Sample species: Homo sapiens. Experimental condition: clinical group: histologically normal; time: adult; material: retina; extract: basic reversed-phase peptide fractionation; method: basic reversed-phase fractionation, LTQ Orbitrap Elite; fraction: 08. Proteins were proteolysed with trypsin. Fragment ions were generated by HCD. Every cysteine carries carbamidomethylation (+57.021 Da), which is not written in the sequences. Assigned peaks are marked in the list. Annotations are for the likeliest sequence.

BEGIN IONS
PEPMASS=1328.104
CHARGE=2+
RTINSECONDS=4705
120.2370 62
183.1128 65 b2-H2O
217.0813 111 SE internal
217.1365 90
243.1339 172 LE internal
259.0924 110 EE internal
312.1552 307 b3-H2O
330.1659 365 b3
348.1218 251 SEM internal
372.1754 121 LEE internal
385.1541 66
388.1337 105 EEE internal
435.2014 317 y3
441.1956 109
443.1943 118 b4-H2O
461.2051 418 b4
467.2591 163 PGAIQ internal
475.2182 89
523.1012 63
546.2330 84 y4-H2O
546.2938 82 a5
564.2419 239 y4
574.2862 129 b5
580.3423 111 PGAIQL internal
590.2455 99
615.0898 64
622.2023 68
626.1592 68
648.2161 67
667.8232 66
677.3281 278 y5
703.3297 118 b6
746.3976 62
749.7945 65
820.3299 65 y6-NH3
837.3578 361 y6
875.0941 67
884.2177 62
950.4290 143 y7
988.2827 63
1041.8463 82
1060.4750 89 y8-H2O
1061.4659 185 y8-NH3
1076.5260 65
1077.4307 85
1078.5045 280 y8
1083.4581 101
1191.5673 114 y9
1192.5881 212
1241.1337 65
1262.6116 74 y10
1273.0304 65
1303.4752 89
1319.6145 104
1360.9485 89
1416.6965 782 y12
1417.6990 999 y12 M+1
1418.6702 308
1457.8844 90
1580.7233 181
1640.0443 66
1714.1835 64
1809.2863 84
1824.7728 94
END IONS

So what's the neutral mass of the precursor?
The value is 2654.193 Da, the product of (m/z − 1.00728) and 2.

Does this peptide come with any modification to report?
The answer is no.

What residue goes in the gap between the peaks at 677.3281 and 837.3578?
The residue matching the gap of 160.0297 is cysteine (C) with carbamidomethylation, residue mass 160.0306.

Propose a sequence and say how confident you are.
1. LSEMLEEEDYPGAIQLCLECQK [near certain]

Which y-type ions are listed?
y3, y4, y5, y6, y7, y8, y9, y10 and y12.

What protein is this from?
Syndetin (VPS50, Q96JG6), residues 187 to 208.